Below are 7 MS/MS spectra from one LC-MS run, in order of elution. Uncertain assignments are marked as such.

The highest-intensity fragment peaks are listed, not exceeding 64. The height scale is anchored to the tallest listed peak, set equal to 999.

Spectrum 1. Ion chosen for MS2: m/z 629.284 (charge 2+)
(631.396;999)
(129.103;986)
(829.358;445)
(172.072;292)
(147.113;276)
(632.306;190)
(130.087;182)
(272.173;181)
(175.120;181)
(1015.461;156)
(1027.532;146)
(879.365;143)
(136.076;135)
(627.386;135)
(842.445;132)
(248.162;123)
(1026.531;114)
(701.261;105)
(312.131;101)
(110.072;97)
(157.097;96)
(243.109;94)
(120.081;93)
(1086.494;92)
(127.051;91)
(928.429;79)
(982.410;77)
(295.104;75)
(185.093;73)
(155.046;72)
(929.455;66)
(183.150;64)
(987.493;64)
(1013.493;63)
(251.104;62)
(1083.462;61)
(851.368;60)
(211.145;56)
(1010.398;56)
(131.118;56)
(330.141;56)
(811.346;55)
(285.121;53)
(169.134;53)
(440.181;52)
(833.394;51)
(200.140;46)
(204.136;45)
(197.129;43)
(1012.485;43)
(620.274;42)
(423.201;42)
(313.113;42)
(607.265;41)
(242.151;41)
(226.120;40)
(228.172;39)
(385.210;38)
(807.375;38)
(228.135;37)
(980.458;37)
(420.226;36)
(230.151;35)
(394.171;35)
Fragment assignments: y1-H2O = 129.103, y1-NH3 = 130.087, y1 = 147.113, b2-NH3 = 155.046, b2 = 172.072, y2-H2O = 230.151, b3 = 243.109, y2 = 248.162, b4-H2O = 312.131, b4-NH3 = 313.113, b4 = 330.141, parent-H2O^2+ = 620.274, y7-H2O = 811.346, y7 = 829.358, a9 = 851.368, b9 = 879.365, y8 = 928.429, a10 = 982.410, b10 = 1010.398, y9 = 1015.461, y10 = 1086.494
First choice: GNASVPAMEMTK, carrying a sodium ion in place of a proton (+21.982 Da) at an undetermined site
How sure: 0.90
Not ruled out: nothing close

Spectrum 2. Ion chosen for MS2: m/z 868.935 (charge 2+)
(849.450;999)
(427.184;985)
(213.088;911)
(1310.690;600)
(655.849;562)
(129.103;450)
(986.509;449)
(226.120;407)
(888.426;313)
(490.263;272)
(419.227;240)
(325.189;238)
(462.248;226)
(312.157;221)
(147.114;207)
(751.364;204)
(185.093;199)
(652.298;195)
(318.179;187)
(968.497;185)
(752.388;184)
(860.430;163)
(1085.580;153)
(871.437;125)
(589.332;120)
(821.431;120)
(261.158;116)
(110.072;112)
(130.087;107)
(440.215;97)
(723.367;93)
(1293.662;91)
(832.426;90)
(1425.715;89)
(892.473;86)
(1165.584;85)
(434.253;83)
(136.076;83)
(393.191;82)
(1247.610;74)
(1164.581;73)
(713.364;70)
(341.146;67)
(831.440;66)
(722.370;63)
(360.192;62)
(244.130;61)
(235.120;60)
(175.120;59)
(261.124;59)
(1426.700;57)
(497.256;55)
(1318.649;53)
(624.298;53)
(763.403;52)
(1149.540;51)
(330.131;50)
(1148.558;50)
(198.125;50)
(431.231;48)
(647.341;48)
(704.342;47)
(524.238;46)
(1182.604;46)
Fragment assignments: Imm-H = 110.072, y1-H2O = 129.103, y1-NH3 = 130.087, Imm-Y = 136.076, y1 = 147.114, a2 = 185.093, internal-PQ-CO = 198.125, b2 = 213.088, internal-PQ = 226.120, internal-HP = 235.120, y2-NH3 = 244.130, internal-PY = 261.124, y2 = 261.158, b3 = 312.157, y3 = 318.179, internal-PQV = 325.189, internal-DVD = 330.131, internal-DPQ = 341.146, internal-PYV = 360.192, y4 = 419.227, b4 = 427.184, internal-PYVA = 431.231, internal-VDPQ = 440.215, internal-PQVH = 462.248, y5 = 490.263, internal-VHPY = 497.256, b5 = 524.238, y6 = 589.332, a6 = 624.298, y12-NH3^2+ = 647.341, b6 = 652.298, y12^2+ = 655.849, y13^2+ = 713.364, a7 = 723.367, b7 = 751.364, y8-H2O = 831.440, y8-NH3 = 832.426, y8 = 849.450, parent-NH3^2+ = 860.430, b8 = 888.426, y9-H2O = 968.497, y9 = 986.509, y10 = 1085.580, b11 = 1247.610, y12-NH3 = 1293.662, y12 = 1310.690, b12 = 1318.649, y13 = 1425.715
First choice: PDVDPQVHPYVATGNK
How sure: 0.99
Not ruled out: nothing close
PTMs: none
Cleavages seen: 13 of 15

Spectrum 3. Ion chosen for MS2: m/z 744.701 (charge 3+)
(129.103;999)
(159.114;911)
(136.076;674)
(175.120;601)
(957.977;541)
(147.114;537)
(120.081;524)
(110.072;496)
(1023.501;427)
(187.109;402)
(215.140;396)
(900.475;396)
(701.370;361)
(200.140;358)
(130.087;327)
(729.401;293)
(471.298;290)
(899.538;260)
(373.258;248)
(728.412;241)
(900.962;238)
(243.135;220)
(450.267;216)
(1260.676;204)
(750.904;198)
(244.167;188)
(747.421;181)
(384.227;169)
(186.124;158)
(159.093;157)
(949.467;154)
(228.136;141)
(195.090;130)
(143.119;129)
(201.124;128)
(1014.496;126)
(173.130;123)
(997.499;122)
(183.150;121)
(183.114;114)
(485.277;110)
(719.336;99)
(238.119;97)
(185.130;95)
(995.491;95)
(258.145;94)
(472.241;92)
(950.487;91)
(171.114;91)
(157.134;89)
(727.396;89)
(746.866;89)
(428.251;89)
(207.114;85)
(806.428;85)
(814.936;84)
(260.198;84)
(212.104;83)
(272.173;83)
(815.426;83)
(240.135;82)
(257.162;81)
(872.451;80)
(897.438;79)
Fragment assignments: Imm-F = 120.081, a2 = 159.114, y1 = 175.120, b2 = 187.109, y2 = 272.173, y7^2+ = 450.267, y12^2+ = 701.370, y13^2+ = 750.904, y14-NH3^2+ = 806.428, y14^2+ = 814.936, y17-NH3^2+ = 949.467, y17^2+ = 957.977, y18-H2O^2+ = 1014.496, y18^2+ = 1023.501
First choice: SVMN(+0.98)GNQVSSVNDFPVQRPR
How sure: 0.40
Not ruled out: SVMNGN(+0.98)QVSSVNDFPVQRPR (0.35); SVMNGNQ(+0.98)VSSVNDFPVQRPR (0.15)

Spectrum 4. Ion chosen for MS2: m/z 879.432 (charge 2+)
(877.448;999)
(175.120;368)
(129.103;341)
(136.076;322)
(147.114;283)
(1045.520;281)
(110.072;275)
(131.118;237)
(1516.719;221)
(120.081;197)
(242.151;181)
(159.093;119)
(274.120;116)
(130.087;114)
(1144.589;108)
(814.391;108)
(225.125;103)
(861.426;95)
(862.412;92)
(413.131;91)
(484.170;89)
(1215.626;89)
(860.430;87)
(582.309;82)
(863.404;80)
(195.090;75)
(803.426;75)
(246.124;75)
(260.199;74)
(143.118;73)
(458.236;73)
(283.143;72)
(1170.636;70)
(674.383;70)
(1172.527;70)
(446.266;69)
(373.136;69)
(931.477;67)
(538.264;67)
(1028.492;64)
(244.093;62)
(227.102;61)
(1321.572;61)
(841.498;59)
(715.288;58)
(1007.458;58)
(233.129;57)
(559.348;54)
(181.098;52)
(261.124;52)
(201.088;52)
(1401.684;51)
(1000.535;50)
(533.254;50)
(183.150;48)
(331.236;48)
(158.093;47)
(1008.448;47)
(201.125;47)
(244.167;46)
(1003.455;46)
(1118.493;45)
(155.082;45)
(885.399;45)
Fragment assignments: y1-H2O = 129.103, y1-NH3 = 130.087, y1 = 147.114, b2-NH3 = 225.125, b2 = 242.151, y2 = 260.199, y3 = 331.236, internal-QED = 373.136, y4 = 446.266, y5 = 559.348, y8 = 931.477, y9-NH3 = 1028.492, y9 = 1045.520, y10 = 1144.589, y11 = 1215.626, y13 = 1401.684, y14 = 1516.719
First choice: IQN(+0.98)GEAVNQEDIDALK
How sure: 0.99
Not ruled out: nothing close
PTMs: deamidation on N3
Cleavages seen: 11 of 15

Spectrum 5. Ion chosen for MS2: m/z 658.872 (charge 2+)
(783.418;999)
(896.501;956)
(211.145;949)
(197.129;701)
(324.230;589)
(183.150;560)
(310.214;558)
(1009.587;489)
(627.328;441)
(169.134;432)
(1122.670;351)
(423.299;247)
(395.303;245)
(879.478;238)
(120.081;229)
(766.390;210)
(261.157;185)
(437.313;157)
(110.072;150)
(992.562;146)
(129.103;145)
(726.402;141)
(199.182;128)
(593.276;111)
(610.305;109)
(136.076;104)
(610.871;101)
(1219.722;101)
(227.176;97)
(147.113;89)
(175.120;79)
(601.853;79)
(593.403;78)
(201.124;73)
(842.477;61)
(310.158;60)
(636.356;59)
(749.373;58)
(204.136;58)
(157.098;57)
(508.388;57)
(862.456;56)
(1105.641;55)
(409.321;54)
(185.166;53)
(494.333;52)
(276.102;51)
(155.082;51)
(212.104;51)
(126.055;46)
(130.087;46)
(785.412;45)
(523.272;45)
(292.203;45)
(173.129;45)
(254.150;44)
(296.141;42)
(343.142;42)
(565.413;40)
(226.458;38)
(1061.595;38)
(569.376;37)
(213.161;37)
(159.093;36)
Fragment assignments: Imm-F = 120.081, a2 = 129.103, y1-NH3 = 130.087, y1 = 147.113, b2 = 157.098, y2 = 261.157, y9 = 1061.595
First choice: VGVPNMVVFLNK
How sure: 0.25
Not ruled out: none of these (0.75)

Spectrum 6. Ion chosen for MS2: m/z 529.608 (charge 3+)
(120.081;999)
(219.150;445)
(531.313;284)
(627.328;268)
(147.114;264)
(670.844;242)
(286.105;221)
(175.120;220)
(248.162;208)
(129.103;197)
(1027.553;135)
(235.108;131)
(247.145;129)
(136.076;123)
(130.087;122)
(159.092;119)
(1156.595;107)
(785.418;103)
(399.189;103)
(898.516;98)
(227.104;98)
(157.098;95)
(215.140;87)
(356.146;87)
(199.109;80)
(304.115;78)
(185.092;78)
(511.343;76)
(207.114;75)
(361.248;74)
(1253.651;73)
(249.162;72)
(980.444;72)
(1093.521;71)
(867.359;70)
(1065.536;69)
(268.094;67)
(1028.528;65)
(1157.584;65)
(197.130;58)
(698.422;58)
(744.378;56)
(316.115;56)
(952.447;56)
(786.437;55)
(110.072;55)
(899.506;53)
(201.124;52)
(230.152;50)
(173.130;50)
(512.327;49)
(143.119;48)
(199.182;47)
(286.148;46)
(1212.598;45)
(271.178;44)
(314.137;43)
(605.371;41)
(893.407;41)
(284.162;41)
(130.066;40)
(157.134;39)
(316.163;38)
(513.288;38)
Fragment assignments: none
First choice: no confident match

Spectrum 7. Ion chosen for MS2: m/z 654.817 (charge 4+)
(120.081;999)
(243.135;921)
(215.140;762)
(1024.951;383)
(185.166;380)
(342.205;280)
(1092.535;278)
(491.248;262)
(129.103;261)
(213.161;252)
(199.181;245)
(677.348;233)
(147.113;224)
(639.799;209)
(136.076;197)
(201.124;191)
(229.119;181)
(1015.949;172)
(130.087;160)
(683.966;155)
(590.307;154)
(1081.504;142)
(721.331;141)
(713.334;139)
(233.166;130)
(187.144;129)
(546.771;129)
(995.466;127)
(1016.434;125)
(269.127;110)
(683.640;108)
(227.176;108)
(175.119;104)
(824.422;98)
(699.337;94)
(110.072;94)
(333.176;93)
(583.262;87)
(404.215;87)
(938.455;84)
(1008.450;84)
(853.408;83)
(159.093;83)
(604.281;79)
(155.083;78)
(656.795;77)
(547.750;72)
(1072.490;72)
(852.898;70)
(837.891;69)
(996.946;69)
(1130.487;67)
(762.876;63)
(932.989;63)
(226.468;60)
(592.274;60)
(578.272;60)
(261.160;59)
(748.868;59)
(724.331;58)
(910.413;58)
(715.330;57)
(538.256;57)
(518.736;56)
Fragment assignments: none
First choice: unassigned

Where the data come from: The digest was prepared with trypsin. Peptide fragmentation: HCD.